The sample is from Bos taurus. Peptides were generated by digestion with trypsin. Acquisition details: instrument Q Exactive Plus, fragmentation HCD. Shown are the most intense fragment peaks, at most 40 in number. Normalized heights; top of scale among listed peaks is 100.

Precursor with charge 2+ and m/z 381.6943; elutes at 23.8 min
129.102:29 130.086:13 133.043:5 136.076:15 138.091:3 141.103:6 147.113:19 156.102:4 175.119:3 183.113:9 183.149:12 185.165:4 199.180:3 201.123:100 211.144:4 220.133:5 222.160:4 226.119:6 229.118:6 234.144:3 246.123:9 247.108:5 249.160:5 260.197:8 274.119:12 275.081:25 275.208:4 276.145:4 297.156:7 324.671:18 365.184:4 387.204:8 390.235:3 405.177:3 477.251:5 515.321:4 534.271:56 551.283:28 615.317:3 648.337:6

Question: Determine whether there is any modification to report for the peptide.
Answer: Yes, the peptide carries carbamidomethylation on C5.

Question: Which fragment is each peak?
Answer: y(1) +K 147.113, y(2) +I 260.197, y(4) +GC(cam) 477.251, y(5) +G 534.271, b(2) +DL 229.118, y(1)-H2O 129.102, y(1)-NH3 130.086, a(2) 201.123, int GGC(cam) 275.081, immonium C(cam) 133.043

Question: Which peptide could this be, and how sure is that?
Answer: DLGGC(cam)IK
Chance of being right: 95%
Also possible: -

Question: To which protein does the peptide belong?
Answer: Aldehyde dehydrogenase 1A1 (ALDH1A1, P48644), residues 122 to 128.